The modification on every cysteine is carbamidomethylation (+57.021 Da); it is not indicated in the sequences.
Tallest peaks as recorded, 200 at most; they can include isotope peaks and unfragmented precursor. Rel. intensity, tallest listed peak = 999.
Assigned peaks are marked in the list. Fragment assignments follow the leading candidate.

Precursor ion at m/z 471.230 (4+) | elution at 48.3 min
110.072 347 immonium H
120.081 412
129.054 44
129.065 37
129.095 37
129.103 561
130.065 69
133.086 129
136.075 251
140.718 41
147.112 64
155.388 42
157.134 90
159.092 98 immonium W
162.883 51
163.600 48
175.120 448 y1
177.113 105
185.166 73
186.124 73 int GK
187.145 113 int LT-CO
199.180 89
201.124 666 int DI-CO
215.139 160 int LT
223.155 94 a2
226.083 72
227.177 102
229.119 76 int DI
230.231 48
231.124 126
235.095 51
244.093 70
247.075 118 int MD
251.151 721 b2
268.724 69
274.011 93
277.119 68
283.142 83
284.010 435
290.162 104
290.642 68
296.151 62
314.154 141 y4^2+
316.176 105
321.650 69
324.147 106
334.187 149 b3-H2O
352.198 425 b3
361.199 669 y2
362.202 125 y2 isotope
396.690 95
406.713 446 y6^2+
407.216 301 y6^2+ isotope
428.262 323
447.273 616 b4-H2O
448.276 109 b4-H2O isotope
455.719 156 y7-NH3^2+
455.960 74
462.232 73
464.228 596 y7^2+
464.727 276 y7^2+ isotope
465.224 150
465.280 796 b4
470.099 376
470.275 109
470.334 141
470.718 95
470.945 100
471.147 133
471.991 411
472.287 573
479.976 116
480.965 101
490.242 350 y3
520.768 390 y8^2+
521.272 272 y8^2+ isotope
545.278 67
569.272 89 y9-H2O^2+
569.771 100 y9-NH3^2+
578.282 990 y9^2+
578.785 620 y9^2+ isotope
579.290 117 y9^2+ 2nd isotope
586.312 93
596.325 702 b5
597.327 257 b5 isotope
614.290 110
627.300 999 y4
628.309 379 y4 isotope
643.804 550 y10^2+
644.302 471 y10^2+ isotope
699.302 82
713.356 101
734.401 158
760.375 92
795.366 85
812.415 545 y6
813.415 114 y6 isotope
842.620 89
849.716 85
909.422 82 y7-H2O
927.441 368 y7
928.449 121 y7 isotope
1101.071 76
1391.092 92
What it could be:
  HLTIMMDIDGKHEWR, 90%
Molecular formula: C82H128N24O23S2 | Calculated mass: 1880.9026 Da | Intensity explained: 66% | Protein match: VIP36-like protein (LMAN2L, Q9H0V9) | Position in protein: 221-235 | Organism: Homo sapiens | Stretches of unproven order: H1-L2, G10-K11

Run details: Sample origin: Homo sapiens. Proteolysis: trypsin. Fragmented by HCD.